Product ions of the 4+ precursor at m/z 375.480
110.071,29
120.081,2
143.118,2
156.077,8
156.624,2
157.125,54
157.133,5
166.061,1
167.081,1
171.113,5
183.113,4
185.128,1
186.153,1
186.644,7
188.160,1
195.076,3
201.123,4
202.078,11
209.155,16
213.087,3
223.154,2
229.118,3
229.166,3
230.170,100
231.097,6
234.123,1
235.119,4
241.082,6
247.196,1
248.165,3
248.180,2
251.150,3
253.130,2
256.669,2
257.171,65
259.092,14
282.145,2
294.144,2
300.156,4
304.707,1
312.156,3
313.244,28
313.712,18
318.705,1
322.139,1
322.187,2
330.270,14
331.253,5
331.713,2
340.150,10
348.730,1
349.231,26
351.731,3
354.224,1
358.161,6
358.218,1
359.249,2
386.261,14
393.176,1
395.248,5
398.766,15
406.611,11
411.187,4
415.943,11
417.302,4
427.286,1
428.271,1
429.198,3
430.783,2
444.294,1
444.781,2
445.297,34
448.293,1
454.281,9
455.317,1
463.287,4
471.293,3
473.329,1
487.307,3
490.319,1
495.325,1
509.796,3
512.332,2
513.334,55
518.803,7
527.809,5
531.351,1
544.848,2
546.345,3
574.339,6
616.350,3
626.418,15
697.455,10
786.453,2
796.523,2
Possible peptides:
#1 SK(tmt)EEVALHK(tmt) [secure]
Molecular formula: C61[13C]8H117N15[15N]2O19
Explained intensity: 66%
Measured neutral mass: 1497.891 Da
Order taken from the database: H8-K9
Annotation:
- intact tag, 230.170
- y2^2, 257.171
- y2, 513.334
- b2, 445.297
- H immonium, 110.071
- y4^2, 349.231
- y3^2, 313.712
- y5^2, 398.766
- y3, 626.418
- int. EE, 259.092
- y4, 697.455
- int. EEV-18, 340.150
- y6-18^2, 454.281
- y7-18^2, 518.803
- b3, 574.339
- int. EE-18, 241.082
- int. EEV, 358.161
- int. EE-28, 231.097
- y7^2, 527.809
- int. VA, 171.113
- int. AL-28, 157.133
- y6^2, 463.287
- a2, 417.302
- int. EV-28, 201.123
- int. EVA, 300.156
- int. EV, 229.118
- int. K(tmt)EE, 616.350
- int. K(tmt)E, 487.307
- y8^3, 471.293
- int. EEVA, 429.198
- a3, 546.345
- int. LH, 251.150
- b2^2, 223.154
- int. ALH, 322.187
- y1-17, 359.249
- y5, 796.523
- int. EVA-18, 282.145
- int. VA-28, 143.118
- y2-18, 495.325
- int. AL, 185.128
- b2-17, 428.271
- b2-18, 427.286

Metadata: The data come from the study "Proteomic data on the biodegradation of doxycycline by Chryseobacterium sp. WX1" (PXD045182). The sample under study is from Chryseobacterium sp. P567. Recorded for this sample: strain: WX1; material: cells; time: 24 h; medium: doxycycline degradation medium. Enzymatic digestion was performed using trypsin. Setup: Orbitrap Exploris 480, HCD.